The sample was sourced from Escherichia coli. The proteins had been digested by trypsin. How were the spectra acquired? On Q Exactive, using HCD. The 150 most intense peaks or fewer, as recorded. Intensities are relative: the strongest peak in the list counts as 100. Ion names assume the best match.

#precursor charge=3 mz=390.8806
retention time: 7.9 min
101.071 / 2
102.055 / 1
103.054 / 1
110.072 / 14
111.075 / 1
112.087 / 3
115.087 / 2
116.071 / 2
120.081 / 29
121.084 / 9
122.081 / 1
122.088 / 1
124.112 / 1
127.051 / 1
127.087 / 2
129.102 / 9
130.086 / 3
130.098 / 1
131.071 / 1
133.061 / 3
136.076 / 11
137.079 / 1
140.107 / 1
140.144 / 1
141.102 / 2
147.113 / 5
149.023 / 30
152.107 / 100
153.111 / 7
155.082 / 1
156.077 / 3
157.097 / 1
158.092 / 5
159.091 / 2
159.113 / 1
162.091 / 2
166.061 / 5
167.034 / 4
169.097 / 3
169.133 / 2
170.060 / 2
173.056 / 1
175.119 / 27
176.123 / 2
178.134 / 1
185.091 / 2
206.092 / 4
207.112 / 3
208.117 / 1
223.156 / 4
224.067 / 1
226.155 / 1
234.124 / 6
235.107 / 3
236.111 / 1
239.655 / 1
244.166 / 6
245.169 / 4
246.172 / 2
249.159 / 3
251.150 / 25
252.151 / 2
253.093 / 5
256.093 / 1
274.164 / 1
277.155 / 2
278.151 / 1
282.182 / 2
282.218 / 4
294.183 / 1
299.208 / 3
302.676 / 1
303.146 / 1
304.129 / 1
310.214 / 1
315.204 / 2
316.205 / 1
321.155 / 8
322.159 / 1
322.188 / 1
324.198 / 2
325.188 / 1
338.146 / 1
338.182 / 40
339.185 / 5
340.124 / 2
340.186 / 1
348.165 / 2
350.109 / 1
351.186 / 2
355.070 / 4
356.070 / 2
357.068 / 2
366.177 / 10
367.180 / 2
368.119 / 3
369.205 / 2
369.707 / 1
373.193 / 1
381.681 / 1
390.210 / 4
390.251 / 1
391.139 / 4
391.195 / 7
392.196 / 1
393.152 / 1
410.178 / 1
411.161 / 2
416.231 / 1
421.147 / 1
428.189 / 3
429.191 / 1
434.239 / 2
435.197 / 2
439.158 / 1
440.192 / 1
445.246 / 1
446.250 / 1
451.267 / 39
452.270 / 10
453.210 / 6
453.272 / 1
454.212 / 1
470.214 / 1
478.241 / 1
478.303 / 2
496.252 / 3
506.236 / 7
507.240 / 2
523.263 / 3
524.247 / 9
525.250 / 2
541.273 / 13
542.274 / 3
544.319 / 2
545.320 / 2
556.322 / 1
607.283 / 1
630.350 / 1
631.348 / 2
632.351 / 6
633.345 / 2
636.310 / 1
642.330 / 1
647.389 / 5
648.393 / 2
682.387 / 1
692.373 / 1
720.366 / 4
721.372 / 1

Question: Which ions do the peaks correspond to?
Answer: 110.07 = imm H | 111.08 = imm H 13C | 112.09 = imm R-17 | 136.08 = imm Y | 137.08 = imm Y 13C | 158.09 = y1-17 | 175.12 = y1 | 176.12 = y1 13C | 223.16 = a2 | 251.15 = b2 | 252.15 = b2 13C | 321.16 = y2-17 | 322.16 = y2-17 13C | 324.20 = y4(2+) | 338.18 = y2 | 339.19 = y2 13C | 340.12 = int HDS | 340.19 = y2 13C2 | 348.17 = b3-18 | 366.18 = b3 | 367.18 = b3 13C | 411.16 = int HDSA | 434.24 = y3-17 | 435.20 = b4-18 | 451.27 = y3 | 452.27 = y3 13C | 453.21 = b4 | 453.27 = y3 13C2 | 454.21 = b4 13C | 496.25 = a5 | 506.24 = b5-18 | 507.24 = b5-18 13C | 524.25 = b5 | 525.25 = b5 13C | 647.39 = y4 | 648.39 = y4 13C | 692.37 = a6 | 720.37 = b6 | 721.37 = b6 13C

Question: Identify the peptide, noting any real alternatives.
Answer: LHDSAK(+68.03)IYR (0.99)